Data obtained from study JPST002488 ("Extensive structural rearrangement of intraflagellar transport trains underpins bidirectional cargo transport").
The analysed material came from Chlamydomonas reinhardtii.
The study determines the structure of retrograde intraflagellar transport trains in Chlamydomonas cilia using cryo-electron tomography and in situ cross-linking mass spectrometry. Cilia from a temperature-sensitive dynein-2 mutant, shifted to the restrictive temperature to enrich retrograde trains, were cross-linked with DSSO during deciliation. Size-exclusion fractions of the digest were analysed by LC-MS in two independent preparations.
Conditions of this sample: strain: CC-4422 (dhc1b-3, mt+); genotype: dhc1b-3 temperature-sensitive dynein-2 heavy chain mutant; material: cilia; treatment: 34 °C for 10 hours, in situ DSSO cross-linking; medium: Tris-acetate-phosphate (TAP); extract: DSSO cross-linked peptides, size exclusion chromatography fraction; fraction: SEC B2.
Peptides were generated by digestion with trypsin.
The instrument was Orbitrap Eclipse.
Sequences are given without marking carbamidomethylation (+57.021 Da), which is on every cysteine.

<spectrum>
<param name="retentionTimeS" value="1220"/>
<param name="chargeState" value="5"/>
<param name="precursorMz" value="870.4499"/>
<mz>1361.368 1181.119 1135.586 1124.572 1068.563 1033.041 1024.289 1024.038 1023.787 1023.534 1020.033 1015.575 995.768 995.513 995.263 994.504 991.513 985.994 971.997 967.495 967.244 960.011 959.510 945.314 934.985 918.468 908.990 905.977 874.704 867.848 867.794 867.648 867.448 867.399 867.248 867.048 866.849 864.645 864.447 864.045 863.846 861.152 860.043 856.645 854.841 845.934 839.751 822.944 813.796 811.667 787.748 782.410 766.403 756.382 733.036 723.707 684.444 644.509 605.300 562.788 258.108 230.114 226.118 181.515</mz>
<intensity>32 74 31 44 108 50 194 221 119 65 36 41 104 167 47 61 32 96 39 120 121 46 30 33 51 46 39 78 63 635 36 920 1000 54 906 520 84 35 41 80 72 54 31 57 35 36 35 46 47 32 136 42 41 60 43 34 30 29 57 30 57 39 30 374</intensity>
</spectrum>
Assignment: QELLEDKIHRGEMLSAHPQAFTTALGPPRPPPLDSQTNR - 0.90
PTMs: none
Formula: C189H303N57O59S
Calculated mass: 4347.2182 Da
Precursor error: -1.2 ppm
Matched intensity: 60%
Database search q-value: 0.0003
Taxon: Chlamydomonas reinhardtii
Neutral mass: 4347.213 Da
Stretches of unproven order: Q1-E2, L3-E12, M13-H17, P18-Q19, T23-A24, G26-P28, P30-D34, S35-R39
Fragment annotation: 605.300 (y_5) | 1124.572 (y_10) | 562.788 (y_10++) | 766.403 (y_14++) | 822.944 (y_15++) | 908.990 (y_17++) | 959.510 (y_18++) | 1033.041 (y_19++) | 1068.563 (y_20++) | 1181.119 (y_22++) | 787.748 (y_22+++) | 967.495 (y_27+++) | 258.108 (b_2) | 994.504 (b_17++) | 1023.534 (b_28+++) | 1024.038 (y_19-H2O++) | 985.994 (b_17-NH3++) | 230.114 (a_2) | 866.849 (precursor-H2O^5) | 867.048 (precursor-NH3^5) | 867.248 (precursor-NH3^5 iso1) | 867.448 (precursor-NH3^5 iso2) | 867.648 (precursor-NH3^5 iso3) | 960.011 (y_18++ iso1)